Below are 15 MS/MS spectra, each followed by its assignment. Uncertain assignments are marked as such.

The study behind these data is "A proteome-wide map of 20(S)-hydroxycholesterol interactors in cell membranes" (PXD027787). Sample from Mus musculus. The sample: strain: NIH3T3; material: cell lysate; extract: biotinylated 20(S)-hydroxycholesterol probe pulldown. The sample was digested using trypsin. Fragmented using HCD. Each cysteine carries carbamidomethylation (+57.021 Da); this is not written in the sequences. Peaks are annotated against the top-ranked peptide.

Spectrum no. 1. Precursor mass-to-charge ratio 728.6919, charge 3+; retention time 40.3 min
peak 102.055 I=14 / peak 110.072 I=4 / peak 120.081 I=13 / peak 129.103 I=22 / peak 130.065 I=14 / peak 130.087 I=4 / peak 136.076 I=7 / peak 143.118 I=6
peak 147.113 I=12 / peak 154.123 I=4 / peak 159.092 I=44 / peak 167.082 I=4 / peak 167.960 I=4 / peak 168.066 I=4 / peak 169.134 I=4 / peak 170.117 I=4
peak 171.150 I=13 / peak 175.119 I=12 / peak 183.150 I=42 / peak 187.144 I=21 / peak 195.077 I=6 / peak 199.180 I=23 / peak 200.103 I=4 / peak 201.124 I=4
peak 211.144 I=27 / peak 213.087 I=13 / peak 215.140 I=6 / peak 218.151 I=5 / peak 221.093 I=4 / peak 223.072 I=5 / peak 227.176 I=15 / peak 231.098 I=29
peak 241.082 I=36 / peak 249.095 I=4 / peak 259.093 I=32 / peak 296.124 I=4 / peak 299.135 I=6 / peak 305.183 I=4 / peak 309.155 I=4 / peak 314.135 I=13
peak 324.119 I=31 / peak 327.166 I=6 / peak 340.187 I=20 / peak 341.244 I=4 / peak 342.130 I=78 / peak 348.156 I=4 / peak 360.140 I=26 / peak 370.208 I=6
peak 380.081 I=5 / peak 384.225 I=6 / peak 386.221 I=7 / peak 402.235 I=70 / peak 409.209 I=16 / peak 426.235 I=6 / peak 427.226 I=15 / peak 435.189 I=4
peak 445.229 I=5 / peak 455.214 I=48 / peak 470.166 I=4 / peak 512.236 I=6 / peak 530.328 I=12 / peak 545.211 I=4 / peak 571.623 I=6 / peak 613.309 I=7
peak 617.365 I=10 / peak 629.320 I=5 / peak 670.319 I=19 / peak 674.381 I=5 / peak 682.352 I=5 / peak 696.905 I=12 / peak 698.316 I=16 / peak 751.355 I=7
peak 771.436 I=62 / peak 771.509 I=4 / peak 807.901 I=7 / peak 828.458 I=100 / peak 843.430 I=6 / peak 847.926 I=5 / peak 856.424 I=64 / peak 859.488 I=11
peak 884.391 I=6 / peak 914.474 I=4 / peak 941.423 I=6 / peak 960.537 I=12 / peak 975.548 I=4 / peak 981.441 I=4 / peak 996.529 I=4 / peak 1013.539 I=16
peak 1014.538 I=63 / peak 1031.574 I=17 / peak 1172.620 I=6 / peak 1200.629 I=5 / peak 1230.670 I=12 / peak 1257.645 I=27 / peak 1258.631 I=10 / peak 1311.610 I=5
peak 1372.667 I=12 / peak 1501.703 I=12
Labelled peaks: 102.055 (a1), 129.103 (y1-H2O), 130.087 (y1-NH3), 147.113 (y1), 159.092 (imm W), 183.150 (internal-LP-CO), 187.144 (internal-TL-CO), 201.124 (y2-NH3), 211.144 (internal-LP), 215.140 (internal-TL), 218.151 (y2), 231.098 (a2), 241.082 (b2-H2O), 259.093 (b2), 299.135 (internal-GPGS), 305.183 (y3), 340.187 (internal-PLE), 342.130 (b3-H2O), 360.140 (b3), 370.208 (internal-PGSK), 384.225 (y4-H2O), 386.221 (y8++), 402.235 (y4), 455.214 (b4-H2O), 512.236 (internal-PLEDG), 530.328 (y5), 545.211 (internal-DGWW), 617.365 (y6), 629.320 (y12++), 674.381 (y7), 698.316 (internal-PLEDGW), 751.355 (y14++), 771.436 (y8), 807.901 (y15++), 828.458 (y9), 847.926 (y16-NH3++), 856.424 (y16++), 996.529 (y10-H2O), 1014.538 (y10), 1200.629 (y11), 1257.645 (y12), 1372.667 (y13), 1501.703 (y14)
Top candidate: EETLPLEDGWWGPGSKPSAK
Certainty: secure, 99%
Other contenders: nothing close
PTMs: none | Theoretical neutral mass: 2183.0535 Da

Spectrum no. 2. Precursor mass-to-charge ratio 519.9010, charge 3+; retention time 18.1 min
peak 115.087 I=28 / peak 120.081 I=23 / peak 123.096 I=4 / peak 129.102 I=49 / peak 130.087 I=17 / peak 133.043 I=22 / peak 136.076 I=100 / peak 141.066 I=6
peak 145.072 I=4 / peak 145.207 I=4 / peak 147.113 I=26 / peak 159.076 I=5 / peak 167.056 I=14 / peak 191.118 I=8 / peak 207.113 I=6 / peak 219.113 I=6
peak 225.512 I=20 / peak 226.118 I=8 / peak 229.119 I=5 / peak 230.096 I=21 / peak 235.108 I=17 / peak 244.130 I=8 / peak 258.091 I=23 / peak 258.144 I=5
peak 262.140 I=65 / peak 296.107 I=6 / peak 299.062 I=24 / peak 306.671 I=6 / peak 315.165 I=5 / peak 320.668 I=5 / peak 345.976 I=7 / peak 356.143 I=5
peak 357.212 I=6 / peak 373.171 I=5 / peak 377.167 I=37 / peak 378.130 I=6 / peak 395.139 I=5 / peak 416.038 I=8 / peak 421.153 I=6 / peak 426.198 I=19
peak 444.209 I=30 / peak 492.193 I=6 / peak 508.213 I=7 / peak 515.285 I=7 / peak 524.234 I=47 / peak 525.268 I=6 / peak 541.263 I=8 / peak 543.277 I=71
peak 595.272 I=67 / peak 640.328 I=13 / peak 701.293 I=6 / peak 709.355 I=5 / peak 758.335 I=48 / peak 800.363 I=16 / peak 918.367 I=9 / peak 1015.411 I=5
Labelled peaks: 120.081 (imm F), 129.102 (y1-H2O), 130.087 (y1-NH3), 133.043 (imm C(cam)), 136.076 (imm Y), 147.113 (y1), 159.076 (a2), 191.118 (internal-AF-CO), 207.113 (internal-YA-CO), 219.113 (internal-AF), 229.119 (internal-EV), 230.096 (internal-PC-CO), 235.108 (internal-YA), 244.130 (y2-H2O), 258.091 (internal-PC), 258.144 (internal-KE), 262.140 (y2), 315.165 (b3), 320.668 (b6++), 357.212 (internal-KEV), 373.171 (internal-DKE), 377.167 (y3), 378.130 (internal-FDD), 395.139 (internal-CYA), 421.153 (internal-PCY), 426.198 (b4-H2O), 444.209 (b4), 492.193 (internal-PCYA), 508.213 (y8++), 515.285 (a5), 524.234 (y4), 525.268 (b5-H2O), 543.277 (b5), 595.272 (y5), 640.328 (b6), 758.335 (y6), 800.363 (b7), 918.367 (y7), 1015.411 (y8)
Top candidate: ADKEVPCYAFDDK
Certainty: secure, 99%
Other contenders: nothing close
PTMs: only the fixed ones | Theoretical neutral mass: 1556.6817 Da

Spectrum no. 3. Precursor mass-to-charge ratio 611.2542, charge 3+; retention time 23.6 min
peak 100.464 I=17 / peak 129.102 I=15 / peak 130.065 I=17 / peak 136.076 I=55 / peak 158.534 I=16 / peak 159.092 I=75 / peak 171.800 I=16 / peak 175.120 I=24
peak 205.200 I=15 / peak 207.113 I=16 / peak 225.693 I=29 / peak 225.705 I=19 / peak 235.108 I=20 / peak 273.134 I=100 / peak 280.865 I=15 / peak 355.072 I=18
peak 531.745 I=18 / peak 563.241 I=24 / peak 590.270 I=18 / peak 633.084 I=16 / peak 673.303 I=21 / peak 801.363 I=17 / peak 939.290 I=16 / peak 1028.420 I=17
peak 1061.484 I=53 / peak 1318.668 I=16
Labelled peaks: 136.076 (imm Y), 159.092 (imm W), 175.120 (y1), 207.113 (internal-YA-CO), 235.108 (internal-YA), 273.134 (a2), 563.241 (y8++), 590.270 (y4), 673.303 (y5-CH4SO), 801.363 (y6-CH4SO), 1028.420 (y7), 1061.484 (y8-CH4SO)
Top candidate: NWYAGDPYQM(+15.99)YHDR
Certainty: probable, 90%
Other contenders: nothing close
PTMs: oxidation on M10 | Theoretical neutral mass: 1830.7420 Da

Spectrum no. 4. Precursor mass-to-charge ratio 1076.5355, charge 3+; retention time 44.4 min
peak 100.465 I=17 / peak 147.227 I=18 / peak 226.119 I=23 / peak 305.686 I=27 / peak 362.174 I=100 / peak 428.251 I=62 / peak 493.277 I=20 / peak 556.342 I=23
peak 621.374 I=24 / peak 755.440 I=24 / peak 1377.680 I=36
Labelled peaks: 226.119 (internal-PQ), 362.174 (b3), 428.251 (y4), 493.277 (internal-PGPQL), 556.342 (y5), 621.374 (internal-PGPQLK), 755.440 (y7)
Top candidate: TLM(+15.99)IPGPQLKPWEEYEETQGEAQKPQLA
Certainty: uncertain, 60%
Other contenders: nothing close

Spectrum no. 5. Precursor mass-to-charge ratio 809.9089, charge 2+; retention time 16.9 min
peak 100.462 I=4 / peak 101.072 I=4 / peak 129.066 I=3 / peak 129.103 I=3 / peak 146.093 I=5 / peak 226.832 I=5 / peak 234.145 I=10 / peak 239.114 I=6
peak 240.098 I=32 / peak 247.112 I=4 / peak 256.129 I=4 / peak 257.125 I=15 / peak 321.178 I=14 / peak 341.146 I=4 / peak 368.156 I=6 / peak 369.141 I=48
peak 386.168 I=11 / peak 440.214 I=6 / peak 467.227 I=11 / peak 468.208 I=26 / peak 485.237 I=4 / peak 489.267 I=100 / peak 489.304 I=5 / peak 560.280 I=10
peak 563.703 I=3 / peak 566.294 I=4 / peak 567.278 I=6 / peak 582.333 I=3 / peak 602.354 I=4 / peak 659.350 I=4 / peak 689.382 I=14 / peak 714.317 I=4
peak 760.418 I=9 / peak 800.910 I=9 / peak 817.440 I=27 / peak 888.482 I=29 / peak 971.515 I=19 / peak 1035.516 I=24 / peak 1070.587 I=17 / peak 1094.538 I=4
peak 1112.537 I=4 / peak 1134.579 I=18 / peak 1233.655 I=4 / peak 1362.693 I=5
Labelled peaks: 101.072 (a1), 129.066 (internal-AG), 129.103 (y1-H2O), 234.145 (y2), 239.114 (b2-H2O), 240.098 (b2-NH3), 247.112 (internal-VM(+15.99)), 256.129 (internal-PAS), 257.125 (b2), 321.178 (y3), 368.156 (b3-H2O), 369.141 (b3-NH3), 386.168 (b3), 467.227 (b4-H2O), 468.208 (b4-NH3), 485.237 (b4), 489.267 (y5), 566.294 (b5-H2O), 567.278 (b5-NH3), 602.354 (y6), 689.382 (y7), 714.317 (b6-NH3), 760.418 (y8), 800.910 (precursor-H2O++), 817.440 (y9), 888.482 (y10), 971.515 (y11-CH4SO), 1035.516 (y11), 1070.587 (y12-CH4SO), 1112.537 (b11-H2O), 1134.579 (y12), 1233.655 (y13), 1362.693 (y14)
Top candidate: QQEVVM(+15.99)AGASLPASSK
Certainty: secure, 99%
Other contenders: nothing close
PTMs: oxidation on M6 | Theoretical neutral mass: 1617.8032 Da

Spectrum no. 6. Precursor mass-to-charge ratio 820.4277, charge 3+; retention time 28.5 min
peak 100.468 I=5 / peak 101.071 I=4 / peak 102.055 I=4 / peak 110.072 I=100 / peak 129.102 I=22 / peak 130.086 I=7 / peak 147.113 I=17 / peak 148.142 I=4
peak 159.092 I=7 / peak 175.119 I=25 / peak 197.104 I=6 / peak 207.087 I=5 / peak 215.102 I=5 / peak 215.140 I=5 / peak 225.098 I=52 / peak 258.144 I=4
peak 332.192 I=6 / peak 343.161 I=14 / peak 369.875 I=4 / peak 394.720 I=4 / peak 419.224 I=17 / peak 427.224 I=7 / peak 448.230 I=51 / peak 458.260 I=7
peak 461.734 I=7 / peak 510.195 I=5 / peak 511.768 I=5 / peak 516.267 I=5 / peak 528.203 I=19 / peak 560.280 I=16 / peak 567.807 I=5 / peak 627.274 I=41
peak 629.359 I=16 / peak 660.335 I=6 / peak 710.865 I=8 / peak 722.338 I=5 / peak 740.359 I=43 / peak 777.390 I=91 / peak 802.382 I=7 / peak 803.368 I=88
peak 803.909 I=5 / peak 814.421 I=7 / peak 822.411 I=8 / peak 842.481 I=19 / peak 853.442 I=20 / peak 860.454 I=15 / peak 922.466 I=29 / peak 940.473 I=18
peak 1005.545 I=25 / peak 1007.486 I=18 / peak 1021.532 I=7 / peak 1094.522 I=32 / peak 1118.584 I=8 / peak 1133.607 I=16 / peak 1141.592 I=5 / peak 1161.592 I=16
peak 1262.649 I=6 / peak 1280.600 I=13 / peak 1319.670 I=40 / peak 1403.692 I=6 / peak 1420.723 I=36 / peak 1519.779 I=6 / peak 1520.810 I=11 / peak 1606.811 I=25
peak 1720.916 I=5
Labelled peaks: 101.071 (imm Q), 102.055 (imm E), 110.072 (imm H), 129.102 (y1-H2O), 130.086 (y1-NH3), 147.113 (y1), 197.104 (a2), 207.087 (b2-H2O), 215.102 (internal-DV), 225.098 (b2), 258.144 (y2-NH3), 332.192 (y3), 419.224 (y4), 427.224 (b8++), 461.734 (b9-H2O++), 510.195 (b5-H2O), 528.203 (b5), 627.274 (b6), 629.359 (y6), 660.335 (y12++), 710.865 (y13++), 722.338 (b7-H2O), 740.359 (b7), 803.909 (y15++), 814.421 (precursor-H2O+++), 842.481 (y8), 853.442 (b8), 860.454 (y16++), 922.466 (b9-H2O), 940.473 (b9), 1005.545 (y9), 1021.532 (b10-H2O), 1133.607 (y10), 1161.592 (y22++), 1262.649 (y11), 1319.670 (y12), 1403.692 (y13-NH3), 1420.723 (y13), 1519.779 (y14), 1606.811 (y15)
Top candidate: HSSTDVLLSVTGEQYGRPISGQK
Certainty: probable, 90%
Other contenders: nothing close
PTMs: none | Theoretical neutral mass: 2458.2452 Da

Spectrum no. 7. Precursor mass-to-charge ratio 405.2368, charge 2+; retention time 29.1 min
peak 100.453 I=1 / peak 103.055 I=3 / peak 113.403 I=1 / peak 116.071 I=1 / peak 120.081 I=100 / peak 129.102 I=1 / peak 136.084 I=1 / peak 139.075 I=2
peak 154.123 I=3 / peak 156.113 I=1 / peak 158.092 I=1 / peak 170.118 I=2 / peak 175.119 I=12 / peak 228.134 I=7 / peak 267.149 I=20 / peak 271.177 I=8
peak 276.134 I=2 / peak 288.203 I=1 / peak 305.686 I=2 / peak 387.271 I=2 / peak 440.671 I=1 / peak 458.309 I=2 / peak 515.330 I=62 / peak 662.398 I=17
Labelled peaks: 120.081 (imm F), 158.092 (y1-NH3), 175.119 (y1), 228.134 (internal-GAV), 267.149 (a2), 271.177 (y2-NH3), 276.134 (internal-FGA), 288.203 (y2), 387.271 (y3), 458.309 (y4), 515.330 (y5), 662.398 (y6)
Top candidate: FFGAVLR
Certainty: secure, 99%
Other contenders: nothing close
PTMs: none | Theoretical neutral mass: 808.4596 Da

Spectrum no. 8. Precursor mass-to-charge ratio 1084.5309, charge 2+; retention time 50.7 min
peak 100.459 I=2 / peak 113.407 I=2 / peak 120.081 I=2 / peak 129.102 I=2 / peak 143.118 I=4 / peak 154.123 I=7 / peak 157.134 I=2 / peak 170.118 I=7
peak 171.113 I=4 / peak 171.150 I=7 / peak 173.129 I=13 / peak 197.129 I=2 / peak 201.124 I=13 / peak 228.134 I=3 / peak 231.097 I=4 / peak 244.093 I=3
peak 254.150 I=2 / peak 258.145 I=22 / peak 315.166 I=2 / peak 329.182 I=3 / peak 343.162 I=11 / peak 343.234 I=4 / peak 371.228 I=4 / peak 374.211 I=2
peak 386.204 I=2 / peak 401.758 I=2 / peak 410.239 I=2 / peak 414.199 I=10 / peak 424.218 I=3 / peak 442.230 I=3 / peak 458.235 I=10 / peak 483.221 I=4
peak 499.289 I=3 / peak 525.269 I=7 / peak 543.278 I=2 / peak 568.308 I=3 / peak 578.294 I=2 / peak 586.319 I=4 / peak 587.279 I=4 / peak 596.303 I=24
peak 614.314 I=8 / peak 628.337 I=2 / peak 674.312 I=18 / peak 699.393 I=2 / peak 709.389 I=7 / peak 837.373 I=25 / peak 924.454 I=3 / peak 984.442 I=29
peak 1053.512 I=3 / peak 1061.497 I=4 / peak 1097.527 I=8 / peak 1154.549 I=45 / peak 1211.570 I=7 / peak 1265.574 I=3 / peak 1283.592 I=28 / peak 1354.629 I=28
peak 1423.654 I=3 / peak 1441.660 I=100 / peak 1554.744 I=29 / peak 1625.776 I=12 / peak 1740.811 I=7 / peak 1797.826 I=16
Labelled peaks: 120.081 (imm F), 143.118 (internal-GL-CO), 171.113 (internal-GL), 173.129 (a2), 201.124 (b2), 228.134 (internal-GLG), 231.097 (y2), 244.093 (internal-GDA), 258.145 (b3), 343.162 (internal-GLGD), 343.234 (a4), 371.228 (b4), 410.239 (b5-H2O), 458.235 (y4), 525.269 (b6-H2O), 543.278 (b6), 586.319 (a7), 587.279 (y5), 596.303 (b7-H2O), 614.314 (b7), 674.312 (y6), 709.389 (b8-H2O), 837.373 (y7), 984.442 (y8), 1053.512 (b12-H2O), 1097.527 (y9), 1154.549 (y10), 1265.574 (y11-H2O), 1283.592 (y11), 1354.629 (y12), 1423.654 (y13-H2O), 1441.660 (y13), 1554.744 (y14), 1625.776 (y15), 1740.811 (y16), 1797.826 (y17)
Top candidate: TVGLGDAISAEGLFYSEARPD
Certainty: secure, 99%
Other contenders: nothing close
PTMs: none | Theoretical neutral mass: 2167.0433 Da

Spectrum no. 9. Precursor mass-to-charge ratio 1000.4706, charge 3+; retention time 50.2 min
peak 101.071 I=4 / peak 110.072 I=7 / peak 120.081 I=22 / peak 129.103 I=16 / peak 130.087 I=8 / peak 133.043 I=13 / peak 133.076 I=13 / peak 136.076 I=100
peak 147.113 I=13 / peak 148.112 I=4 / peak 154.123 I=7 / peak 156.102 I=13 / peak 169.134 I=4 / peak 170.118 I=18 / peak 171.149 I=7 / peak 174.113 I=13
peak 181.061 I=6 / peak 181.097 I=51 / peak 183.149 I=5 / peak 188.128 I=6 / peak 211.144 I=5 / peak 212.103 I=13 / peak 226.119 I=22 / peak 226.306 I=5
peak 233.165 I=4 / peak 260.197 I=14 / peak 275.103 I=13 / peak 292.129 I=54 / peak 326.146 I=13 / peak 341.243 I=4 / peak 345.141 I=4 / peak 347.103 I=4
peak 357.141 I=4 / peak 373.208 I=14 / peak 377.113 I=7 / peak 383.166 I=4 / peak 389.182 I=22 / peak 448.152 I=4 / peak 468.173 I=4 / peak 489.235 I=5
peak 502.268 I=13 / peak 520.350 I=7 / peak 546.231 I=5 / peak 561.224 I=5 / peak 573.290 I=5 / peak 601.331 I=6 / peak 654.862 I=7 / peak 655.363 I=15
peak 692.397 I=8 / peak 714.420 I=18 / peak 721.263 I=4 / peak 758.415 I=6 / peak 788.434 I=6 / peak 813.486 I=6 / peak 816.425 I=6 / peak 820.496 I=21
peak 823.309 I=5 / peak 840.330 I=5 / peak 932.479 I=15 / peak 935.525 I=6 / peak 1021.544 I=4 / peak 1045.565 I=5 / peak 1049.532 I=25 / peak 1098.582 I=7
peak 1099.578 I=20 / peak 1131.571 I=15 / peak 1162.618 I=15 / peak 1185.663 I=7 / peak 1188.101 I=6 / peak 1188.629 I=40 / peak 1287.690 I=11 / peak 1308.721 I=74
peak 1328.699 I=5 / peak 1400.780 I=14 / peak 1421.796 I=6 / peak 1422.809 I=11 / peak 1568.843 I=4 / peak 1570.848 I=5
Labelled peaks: 101.071 (imm Q), 120.081 (imm F), 129.103 (y1-H2O), 130.087 (y1-NH3), 133.043 (imm C(cam)), 136.076 (imm Y), 147.113 (y1), 260.197 (y2), 275.103 (b2-NH3), 292.129 (b2), 326.146 (internal-PNN), 345.141 (internal-QTD), 347.103 (internal-DCA), 377.113 (internal-TDC), 383.166 (internal-PNNG), 448.152 (internal-TDCA), 489.235 (internal-PLYD), 520.350 (y4), 546.231 (internal-PNNGY), 654.862 (y11++), 692.397 (y6), 721.263 (b6-H2O), 820.496 (y7), 935.525 (y8), 1098.582 (y9), 1308.721 (y11), 1421.796 (y12), 1568.843 (y13)
Top candidate: YQTDCAPNNGYFM(+15.99)IPLYDKGDFILK
Certainty: probable, 90%
Other contenders: nothing close
PTMs: oxidation on M13 | Theoretical neutral mass: 2998.3881 Da

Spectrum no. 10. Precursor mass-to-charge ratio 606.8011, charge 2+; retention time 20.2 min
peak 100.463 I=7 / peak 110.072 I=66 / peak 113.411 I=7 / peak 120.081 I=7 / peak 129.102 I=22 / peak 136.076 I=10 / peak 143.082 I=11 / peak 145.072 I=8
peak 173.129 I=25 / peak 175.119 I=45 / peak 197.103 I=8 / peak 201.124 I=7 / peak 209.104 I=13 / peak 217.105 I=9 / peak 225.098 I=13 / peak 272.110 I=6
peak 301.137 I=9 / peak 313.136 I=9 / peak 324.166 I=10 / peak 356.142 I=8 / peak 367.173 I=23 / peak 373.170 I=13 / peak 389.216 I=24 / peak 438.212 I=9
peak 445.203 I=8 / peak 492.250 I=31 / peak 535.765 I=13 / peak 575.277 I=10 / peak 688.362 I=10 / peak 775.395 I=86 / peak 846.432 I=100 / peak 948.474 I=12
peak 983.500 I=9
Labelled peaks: 110.072 (imm H), 175.119 (y1), 209.104 (b2), 367.173 (b4), 575.277 (y5), 688.362 (y6), 846.432 (y8)
Top candidate: AHTGGTLDDGIR
Certainty: probable, 90%
Other contenders: nothing close
PTMs: none | Theoretical neutral mass: 1211.5895 Da

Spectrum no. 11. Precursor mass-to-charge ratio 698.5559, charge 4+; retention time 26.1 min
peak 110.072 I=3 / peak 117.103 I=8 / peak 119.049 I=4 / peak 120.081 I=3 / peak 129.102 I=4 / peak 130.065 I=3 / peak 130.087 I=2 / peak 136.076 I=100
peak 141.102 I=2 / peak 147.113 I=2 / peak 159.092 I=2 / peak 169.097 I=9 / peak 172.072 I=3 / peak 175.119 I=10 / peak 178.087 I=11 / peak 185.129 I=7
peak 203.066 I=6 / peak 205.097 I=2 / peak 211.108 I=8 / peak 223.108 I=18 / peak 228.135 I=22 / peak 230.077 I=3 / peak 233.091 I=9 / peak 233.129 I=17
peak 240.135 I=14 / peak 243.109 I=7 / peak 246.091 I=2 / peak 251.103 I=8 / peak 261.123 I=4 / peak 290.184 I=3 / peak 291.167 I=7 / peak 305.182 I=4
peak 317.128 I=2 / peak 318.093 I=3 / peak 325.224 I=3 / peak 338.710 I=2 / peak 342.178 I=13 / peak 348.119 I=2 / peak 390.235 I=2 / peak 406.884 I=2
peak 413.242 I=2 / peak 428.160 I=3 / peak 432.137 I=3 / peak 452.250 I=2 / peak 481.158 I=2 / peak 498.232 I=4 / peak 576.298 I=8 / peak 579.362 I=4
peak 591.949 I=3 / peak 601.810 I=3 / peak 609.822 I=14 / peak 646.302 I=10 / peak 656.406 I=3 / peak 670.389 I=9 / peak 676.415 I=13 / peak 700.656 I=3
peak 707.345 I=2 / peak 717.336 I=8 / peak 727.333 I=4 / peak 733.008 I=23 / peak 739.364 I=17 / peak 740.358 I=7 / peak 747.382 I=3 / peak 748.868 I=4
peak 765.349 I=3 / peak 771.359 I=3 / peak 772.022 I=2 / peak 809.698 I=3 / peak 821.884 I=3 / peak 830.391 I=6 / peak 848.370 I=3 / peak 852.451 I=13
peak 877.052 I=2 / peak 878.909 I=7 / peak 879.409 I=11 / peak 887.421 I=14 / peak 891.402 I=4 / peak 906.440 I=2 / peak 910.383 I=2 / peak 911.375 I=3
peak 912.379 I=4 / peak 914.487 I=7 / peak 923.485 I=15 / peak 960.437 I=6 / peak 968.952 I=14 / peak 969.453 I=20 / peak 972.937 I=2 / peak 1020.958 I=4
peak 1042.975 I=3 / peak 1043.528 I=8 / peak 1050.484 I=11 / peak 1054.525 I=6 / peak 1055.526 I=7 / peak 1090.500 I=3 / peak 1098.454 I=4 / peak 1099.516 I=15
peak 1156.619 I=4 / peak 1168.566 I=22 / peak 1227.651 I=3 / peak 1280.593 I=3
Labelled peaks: 136.076 (imm Y), 175.119 (y1), 223.108 (a2), 233.091 (b2-H2O), 251.103 (b2), 318.093 (internal-SDD), 348.119 (b3-H2O), 406.884 (y10+++), 413.242 (y7++), 432.137 (internal-SDDN), 481.158 (b4), 591.949 (y14+++), 609.822 (y10++), 646.302 (y15+++), 700.656 (y16+++), 733.008 (y17+++), 740.358 (y12-NH3++), 748.868 (y12++), 821.884 (y13-NH3++), 830.391 (y13++), 878.909 (y14-NH3++), 879.409 (y14-NH3++ 13C), 887.421 (y14++), 960.437 (y15-NH3++), 968.952 (y15++), 969.453 (y15++ 13C), 1050.484 (y16++), 1090.500 (y17-NH3++)
Top candidate: YSDDNPYYNYYDTYERPRPGSR
Certainty: secure, 99%
Other contenders: nothing close
PTMs: none | Theoretical neutral mass: 2790.1946 Da

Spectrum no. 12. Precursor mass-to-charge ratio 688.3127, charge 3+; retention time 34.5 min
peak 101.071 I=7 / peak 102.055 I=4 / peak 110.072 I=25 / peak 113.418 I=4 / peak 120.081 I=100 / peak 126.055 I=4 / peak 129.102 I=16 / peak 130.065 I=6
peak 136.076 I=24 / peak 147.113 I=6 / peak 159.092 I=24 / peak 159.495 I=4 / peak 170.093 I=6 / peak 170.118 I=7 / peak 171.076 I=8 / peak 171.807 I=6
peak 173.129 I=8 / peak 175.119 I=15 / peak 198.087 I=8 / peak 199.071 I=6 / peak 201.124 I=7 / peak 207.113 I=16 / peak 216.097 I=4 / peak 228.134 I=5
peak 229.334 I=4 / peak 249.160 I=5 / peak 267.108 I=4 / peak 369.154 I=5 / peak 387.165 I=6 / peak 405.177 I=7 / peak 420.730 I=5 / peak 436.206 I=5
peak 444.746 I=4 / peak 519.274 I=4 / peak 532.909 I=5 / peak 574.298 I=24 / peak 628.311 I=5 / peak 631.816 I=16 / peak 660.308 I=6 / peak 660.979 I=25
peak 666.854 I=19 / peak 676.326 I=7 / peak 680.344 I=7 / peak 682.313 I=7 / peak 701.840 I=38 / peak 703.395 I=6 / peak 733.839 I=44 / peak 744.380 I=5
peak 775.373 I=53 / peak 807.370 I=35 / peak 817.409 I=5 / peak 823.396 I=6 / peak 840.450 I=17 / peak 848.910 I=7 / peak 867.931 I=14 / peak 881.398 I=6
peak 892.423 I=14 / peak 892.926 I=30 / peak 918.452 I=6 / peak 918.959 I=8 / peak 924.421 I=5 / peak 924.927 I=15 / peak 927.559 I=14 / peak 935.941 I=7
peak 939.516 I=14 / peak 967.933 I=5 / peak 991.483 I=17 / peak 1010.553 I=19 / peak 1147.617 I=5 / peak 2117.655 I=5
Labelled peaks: 101.071 (a1), 102.055 (imm E), 120.081 (imm F), 198.087 (b2-H2O), 199.071 (b2-NH3), 216.097 (b2), 574.298 (y9++), 631.816 (y10++), 682.313 (precursor-H2O+++), 701.840 (y12-CH4SO++), 733.839 (y12++), 775.373 (y13-CH4SO++), 807.370 (y13++), 892.423 (y15-CH4SO++), 892.926 (y15-CH4SO++ 13C), 924.421 (y15++), 935.941 (y16-CH4SO++), 967.933 (y16++), 991.483 (y8)
Top candidate: QSSFFGM(+15.99)DRPSQLRDEF
Certainty: probable, 90%
Other contenders: nothing close
PTMs: oxidation on M7 | Theoretical neutral mass: 2061.9214 Da

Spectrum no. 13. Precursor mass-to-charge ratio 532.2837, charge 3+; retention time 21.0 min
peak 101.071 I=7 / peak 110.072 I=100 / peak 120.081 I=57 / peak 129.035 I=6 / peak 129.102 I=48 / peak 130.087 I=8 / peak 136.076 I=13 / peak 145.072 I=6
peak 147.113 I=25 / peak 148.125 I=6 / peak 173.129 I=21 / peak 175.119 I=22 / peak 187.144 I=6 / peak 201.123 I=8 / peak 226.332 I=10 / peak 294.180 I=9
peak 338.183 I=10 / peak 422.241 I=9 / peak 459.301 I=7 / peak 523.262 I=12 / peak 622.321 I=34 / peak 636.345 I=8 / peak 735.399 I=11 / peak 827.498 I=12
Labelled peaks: 110.072 (imm H), 120.081 (imm F), 129.102 (y1-H2O), 130.087 (y1-NH3), 147.113 (y1), 173.129 (a2), 201.123 (b2), 294.180 (y2), 338.183 (b3), 422.241 (y4), 523.262 (b5), 622.321 (y6), 636.345 (b6), 735.399 (y7)
Top candidate: LSHNAISHIAEGAFK
Certainty: secure, 99%
Other contenders: nothing close
PTMs: none | Theoretical neutral mass: 1593.8263 Da

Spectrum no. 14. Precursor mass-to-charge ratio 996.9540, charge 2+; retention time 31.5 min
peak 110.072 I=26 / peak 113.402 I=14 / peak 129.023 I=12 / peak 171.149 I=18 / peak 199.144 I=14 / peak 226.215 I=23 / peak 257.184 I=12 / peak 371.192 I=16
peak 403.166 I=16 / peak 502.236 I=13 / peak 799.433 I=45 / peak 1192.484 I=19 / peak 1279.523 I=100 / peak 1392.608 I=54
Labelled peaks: 171.149 (a2), 199.144 (b2), 371.192 (internal-QEL), 403.166 (internal-VMDG), 502.236 (b5), 1192.484 (y9), 1279.523 (y10), 1392.608 (y11)
Top candidate: VVMDGVISDDECQELQR
Certainty: probable, 90%
Other contenders: nothing close
PTMs: only the fixed ones | Theoretical neutral mass: 1991.8928 Da

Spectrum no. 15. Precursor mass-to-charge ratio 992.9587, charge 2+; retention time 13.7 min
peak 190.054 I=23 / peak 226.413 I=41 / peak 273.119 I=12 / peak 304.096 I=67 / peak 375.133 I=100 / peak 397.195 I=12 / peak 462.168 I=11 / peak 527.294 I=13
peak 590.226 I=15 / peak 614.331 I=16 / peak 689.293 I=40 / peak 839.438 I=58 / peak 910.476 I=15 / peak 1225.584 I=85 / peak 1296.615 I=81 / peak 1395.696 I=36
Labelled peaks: 190.054 (b1), 273.119 (internal-NAS), 304.096 (b2), 375.133 (b3), 462.168 (b4), 527.294 (y5), 590.226 (b5), 614.331 (y6), 689.293 (b6), 839.438 (y8), 910.476 (y9), 1225.584 (y12), 1296.615 (y13), 1395.696 (y14)
Top candidate: (+42.01)-M(+15.99)NASQVAGEEAPQSGHSVK
Certainty: secure, 99%
Other contenders: nothing close
PTMs: acetylation on the N-terminus and oxidation on M1 | Theoretical neutral mass: 1983.8956 Da